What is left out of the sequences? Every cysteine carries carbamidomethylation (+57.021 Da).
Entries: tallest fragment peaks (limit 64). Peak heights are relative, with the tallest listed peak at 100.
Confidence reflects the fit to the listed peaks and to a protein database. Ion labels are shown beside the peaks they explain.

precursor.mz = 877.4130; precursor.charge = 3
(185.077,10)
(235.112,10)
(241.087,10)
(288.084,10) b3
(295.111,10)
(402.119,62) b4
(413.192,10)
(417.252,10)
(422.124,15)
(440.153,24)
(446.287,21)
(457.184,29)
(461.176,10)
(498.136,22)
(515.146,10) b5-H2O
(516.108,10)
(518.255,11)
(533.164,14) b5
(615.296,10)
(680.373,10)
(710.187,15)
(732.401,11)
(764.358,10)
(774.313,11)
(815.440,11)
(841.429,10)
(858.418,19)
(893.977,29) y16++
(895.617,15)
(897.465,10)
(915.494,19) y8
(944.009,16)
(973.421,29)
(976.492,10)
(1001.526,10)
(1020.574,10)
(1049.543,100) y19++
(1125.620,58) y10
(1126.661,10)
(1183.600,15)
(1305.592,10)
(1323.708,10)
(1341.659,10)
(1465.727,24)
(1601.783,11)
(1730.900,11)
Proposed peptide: DDGNMPDVPSHPQDPLGPSLDWLK (confidence 90%)
Mass error: +2.0 ppm
Backbone bonds with an ion: 6 of 23
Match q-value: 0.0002
Species: Mus musculus

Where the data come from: Biological source: Mus musculus. The proteins were cleaved with trypsin. The spectra were recorded on TripleTOF 5600.